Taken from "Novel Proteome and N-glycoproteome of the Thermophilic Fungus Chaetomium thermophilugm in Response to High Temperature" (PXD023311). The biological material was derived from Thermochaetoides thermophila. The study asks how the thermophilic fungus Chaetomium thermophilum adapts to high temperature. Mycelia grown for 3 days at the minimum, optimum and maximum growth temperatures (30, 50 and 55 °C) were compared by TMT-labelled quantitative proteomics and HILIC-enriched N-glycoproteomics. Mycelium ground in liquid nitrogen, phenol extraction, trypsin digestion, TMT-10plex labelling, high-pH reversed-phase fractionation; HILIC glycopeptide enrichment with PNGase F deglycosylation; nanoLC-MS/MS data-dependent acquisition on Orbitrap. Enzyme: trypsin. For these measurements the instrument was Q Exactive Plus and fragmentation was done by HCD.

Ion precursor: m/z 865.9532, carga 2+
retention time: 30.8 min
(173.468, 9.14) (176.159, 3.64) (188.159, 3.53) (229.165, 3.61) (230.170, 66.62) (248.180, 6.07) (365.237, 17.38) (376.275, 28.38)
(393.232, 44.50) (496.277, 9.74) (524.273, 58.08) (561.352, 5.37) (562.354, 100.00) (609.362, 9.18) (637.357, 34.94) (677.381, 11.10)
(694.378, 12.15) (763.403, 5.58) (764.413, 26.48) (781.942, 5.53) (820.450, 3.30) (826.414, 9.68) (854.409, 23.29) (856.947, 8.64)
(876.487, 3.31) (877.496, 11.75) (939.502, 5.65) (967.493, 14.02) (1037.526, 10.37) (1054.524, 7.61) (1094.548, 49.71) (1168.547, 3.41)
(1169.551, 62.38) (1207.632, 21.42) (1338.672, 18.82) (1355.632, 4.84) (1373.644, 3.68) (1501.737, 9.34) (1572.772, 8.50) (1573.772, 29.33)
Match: [TMT6plex]-YMIGC[Carbamidomethyl]ISDWK[TMT6plex]
Probability correct: 99%
Molecular formula: C73[13C]8H125N15[15N]2O20S2
Theoretical neutral mass: 1729.8937 Da
Mass error: -1.1 ppm
Backbone bonds with an ion: 9 of 9
Protein's organism: Chaetomium thermophilum
Neutral mass: 1729.892 Da
Order not shown by the fragments: none
Fragment annotation: 230.170 (cleaved tag); 365.237 (a1); 376.275 (y1); 393.232 (b1); 496.277 (a2); 524.273 (b2); 562.354 (y2); 609.362 (a3); 637.357 (b3); 677.381 (y3); 694.378 (b4); 764.413 (y4); 826.414 (a5); 854.409 (b5); 856.947 (p-H2O²⁺); 877.496 (y5); 939.502 (a6); 967.493 (b6); 1037.526 (y6); 1054.524 (b7); 1094.548 (y7); 1169.551 (b8); 1207.632 (y8); 1338.672 (y9); 1355.632 (b9)